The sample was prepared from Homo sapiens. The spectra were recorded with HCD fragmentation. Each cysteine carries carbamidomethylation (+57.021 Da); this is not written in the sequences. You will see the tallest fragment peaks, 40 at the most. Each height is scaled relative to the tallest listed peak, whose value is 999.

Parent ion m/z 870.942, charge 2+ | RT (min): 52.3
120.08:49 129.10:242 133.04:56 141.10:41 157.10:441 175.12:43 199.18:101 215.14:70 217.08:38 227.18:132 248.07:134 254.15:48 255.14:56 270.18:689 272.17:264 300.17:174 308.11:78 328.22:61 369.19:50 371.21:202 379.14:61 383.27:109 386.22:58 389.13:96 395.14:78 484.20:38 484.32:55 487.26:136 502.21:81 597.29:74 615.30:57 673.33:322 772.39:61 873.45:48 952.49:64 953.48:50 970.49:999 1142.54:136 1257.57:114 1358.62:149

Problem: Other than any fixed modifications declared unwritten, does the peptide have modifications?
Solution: Yes. What should be reported: carbamylation on the N-terminus.

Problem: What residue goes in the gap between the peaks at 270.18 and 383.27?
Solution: The gap comes to 113.09. The residue that fits is leucine or isoleucine (L/I), residue mass 113.08.

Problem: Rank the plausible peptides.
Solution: (carb)-ILLTDGDPTVGETNPR
Assignment confidence: high
Could also be: none found

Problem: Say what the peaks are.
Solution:
175.12: y1
272.17: y2
386.22: y3
487.26: y4
673.33: y6
772.39: y7
873.45: y8
970.49: y9
1142.54: y11
1257.57: y12
1358.62: y13
157.10: b1
270.18: b2
383.27: b3
484.32: b4
255.14: y2-17
369.19: y3-17
952.49: y9-18
129.10: a1
199.18: int LL-28
215.14: int LT
217.08: int TD
227.18: int LL
328.22: int LLT
389.13: int TDGD

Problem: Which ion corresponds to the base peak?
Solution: m/z 970.49 = y9; the last 9 residues (PTVGETNPR), charge 1+.

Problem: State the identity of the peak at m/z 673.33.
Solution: It is y6 at m/z 673.33: the last 6 residues (GETNPR), charge 1+.

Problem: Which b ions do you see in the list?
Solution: b1, b2, b3 and b4.

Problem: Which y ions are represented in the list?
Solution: y1, y2, y3, y4, y6, y7, y8, y9, y11, y12 and y13.